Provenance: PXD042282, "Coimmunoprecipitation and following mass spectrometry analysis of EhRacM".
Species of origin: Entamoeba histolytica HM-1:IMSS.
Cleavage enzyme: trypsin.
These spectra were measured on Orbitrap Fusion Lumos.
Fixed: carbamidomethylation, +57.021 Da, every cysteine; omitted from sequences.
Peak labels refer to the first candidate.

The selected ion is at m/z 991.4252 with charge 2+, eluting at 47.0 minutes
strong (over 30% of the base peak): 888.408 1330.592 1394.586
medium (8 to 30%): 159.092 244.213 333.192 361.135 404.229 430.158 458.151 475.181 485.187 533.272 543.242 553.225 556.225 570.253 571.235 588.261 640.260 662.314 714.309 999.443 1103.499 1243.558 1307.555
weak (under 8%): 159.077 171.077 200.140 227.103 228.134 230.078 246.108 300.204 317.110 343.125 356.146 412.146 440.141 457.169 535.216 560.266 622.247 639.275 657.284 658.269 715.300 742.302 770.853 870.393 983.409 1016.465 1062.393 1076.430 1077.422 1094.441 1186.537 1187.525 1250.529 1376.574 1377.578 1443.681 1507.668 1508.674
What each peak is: y_2 +WK = 333.192 | y_3 +A = 404.229 | y_4 +E = 533.272 | y_5 +E = 662.314 | y_7 +PE = 888.408 | y_8 +Q = 1016.465 | y_9 +S = 1103.499 | y_10 +M[Oxidation] = 1250.529 | y_11 +G = 1307.555 | y_12 +S = 1394.586 | y_13 +L = 1507.668 | b_2 +TG = 159.077 | b_3 +S = 246.108 | b_4 +D = 361.135 | b_5 +N = 475.181 | b_6 +L = 588.261 | b_11 = 1094.441 | y_7-H2O = 870.393 | y_8-NH3 = 999.443 | y_9-H2O²⁺ = 543.242 | y_10-CH4SO = 1186.537 | y_11-CH4SO = 1243.558 | y_12-CH4SO = 1330.592 | y_12-H2O = 1376.574 | y_13-CH4SO = 1443.681 | b_4-H2O = 343.125 | b_5-H2O = 457.169 | b_5-NH3 = 458.151 | b_6-H2O = 570.253 | b_6-NH3 = 571.235 | b_7-H2O = 657.284 | b_7-NH3 = 658.269 | b_8-H2O = 714.309 | b_11-H2O = 1076.430 | b_11-NH3 = 1077.422 | a_6 = 560.266 | internal NL-CO = 200.140 | internal PE = 227.103 | internal NL = 228.134 | internal DN = 230.078 | internal SDN = 317.110 | internal PEE = 356.146 | internal PEEE = 485.187 | internal PEEEA = 556.225 | internal PEEEAW = 742.302 | W immonium = 159.092 | y_12-H2O 13C = 1377.578 | y_13 13C = 1508.674
Sequence: TGSDNLSGM[Oxidation]SQPEEEAWK - very high
Molecular formula: C81H124N22O34S | Matched intensity: 87% | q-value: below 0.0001 | Protein match: CYRIA/CYRIB Rac1 binding domain-containing protein (EHI_095810, C4M3D8) | Position in protein: 69-86 | Precursor neutral mass: 1980.836 Da | Stretches of unproven order: T1-G2, P12-E13, W17-K18